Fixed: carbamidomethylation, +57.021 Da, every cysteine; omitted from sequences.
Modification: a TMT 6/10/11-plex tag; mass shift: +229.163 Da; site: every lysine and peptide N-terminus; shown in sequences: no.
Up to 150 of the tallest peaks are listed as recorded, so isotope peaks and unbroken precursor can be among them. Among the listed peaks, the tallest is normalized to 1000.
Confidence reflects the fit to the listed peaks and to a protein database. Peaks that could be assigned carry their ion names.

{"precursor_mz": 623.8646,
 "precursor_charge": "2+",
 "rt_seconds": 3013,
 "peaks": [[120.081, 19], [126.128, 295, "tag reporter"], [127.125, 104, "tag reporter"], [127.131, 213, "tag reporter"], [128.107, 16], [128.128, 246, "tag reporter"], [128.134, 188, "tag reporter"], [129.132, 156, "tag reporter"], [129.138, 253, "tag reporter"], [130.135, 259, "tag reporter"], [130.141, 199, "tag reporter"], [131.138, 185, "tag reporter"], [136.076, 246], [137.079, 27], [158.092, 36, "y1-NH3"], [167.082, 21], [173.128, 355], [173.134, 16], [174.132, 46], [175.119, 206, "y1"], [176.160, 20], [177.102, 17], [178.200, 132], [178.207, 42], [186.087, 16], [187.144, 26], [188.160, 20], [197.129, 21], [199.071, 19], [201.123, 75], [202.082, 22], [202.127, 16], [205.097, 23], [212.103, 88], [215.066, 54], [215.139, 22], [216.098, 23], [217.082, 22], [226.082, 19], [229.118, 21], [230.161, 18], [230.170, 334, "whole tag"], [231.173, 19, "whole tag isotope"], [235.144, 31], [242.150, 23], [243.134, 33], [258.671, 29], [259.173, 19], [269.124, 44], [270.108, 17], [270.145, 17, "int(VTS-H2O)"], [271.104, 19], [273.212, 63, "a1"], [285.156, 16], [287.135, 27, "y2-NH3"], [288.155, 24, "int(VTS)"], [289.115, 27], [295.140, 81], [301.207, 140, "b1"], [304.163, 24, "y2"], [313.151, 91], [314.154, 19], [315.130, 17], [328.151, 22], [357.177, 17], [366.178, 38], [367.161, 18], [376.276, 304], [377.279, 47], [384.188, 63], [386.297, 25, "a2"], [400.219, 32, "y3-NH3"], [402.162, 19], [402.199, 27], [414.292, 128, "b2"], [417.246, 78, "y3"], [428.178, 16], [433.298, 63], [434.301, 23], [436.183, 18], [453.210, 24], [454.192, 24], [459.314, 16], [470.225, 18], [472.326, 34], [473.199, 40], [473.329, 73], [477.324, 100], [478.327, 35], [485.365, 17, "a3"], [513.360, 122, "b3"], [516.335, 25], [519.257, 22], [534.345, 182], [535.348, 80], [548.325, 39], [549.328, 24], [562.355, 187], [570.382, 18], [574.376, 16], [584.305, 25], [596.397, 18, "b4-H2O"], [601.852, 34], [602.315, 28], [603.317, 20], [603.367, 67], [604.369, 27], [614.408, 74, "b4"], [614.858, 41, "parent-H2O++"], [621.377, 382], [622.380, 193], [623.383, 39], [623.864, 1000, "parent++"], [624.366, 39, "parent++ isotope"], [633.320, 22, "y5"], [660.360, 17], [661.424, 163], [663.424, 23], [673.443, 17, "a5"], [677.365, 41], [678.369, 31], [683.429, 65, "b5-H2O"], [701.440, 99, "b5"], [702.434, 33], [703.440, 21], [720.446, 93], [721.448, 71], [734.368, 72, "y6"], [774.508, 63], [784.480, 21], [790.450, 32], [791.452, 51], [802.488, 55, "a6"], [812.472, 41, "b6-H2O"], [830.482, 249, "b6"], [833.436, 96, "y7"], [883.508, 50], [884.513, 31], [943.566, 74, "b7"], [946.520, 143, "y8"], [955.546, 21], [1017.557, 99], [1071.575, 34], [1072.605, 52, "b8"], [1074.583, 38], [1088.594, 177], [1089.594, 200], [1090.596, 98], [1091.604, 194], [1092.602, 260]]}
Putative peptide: ALVTSELER
Certainty: very strong
Modifications: only the fixed ones; Monoisotopic mass: 1245.7132 Da; Precursor mass error: +1.2 ppm; Share of listed intensity explained: 47%; Protein match: Protein FAM136A (Fam136a, Q9CR98); Position in protein: 66-74; Taxon: Mus musculus; Measured neutral mass: 1245.715 Da; Cleavage: one end was not made by the enzyme; Stretches of unproven order: none

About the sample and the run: The sample material stems from Mus musculus. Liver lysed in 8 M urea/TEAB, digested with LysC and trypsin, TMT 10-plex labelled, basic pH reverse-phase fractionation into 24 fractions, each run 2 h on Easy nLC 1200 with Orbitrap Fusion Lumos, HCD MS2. The sample: run type: fraction series; material: liver; genotype: Hlcs floxed; time: 24 h fasted; tmt mix: eGFP-injected control and iCre-injected Hlcs liver knockout; fraction: 15. For digestion, trypsin was used. Tandem mass spectra were obtained on Orbitrap Fusion Lumos by means of HCD fragmentation.